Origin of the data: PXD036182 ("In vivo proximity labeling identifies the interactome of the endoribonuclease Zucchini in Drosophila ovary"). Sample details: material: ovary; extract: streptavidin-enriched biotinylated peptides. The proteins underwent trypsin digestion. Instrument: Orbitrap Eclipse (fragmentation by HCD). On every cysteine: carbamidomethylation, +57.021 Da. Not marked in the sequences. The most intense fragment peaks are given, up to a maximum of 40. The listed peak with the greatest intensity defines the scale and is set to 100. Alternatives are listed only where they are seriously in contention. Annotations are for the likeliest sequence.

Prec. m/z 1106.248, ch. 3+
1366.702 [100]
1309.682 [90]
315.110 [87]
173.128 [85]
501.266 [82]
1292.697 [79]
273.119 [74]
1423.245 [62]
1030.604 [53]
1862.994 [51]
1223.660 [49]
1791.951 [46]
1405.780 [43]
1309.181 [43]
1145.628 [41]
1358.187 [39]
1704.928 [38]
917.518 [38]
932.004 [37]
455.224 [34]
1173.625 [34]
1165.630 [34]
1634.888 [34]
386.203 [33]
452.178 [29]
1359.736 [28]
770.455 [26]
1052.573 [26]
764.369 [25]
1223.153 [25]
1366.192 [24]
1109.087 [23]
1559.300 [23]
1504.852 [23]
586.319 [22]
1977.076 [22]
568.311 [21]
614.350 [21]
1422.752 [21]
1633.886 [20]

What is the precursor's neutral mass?
3315.722 Da, from (m/z − 1.00728) × 3.

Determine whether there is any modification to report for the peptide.
No reportable modification.

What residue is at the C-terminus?
K, lysine.

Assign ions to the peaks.
a2 (173.13), internal SGQ (273.12), y3-18 (386.20), b5-18 (455.22), y4 (501.27), b6-18 (568.31), b6 (586.32), y5 (614.35), y6 (770.46), y7 (917.52), y16(2+) (932.00), y8 (1030.60), y18(2+) (1052.57), y9 (1145.63), y20(2+) (1173.63), y21(2+) (1223.15), y21(2+) 13C (1223.66), y10 (1292.70), y23(2+) (1309.18), y23(2+) 13C (1309.68), y24(2+) (1366.19), y11 (1405.78), y25(2+) (1422.75), y25(2+) 13C (1423.25), y12 (1504.85), y13 (1633.89), y13 13C (1634.89), y14 (1704.93), y15 (1791.95), y16 (1862.99)

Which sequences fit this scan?
SISGQLNGDVNQQIASAEVIFDIFRLPEQK (0.99)

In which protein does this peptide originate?
Apolipophorins (apolpp, Q9V496), residues 2212 to 2241.

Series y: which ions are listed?
y4, y5, y6, y7, y8, y9, y10, y11, y12, y13, y14, y15, y16, y18, y20, y21, y23, y24 and y25.

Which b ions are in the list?
b6.

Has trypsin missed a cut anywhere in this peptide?
1 missed, following R25.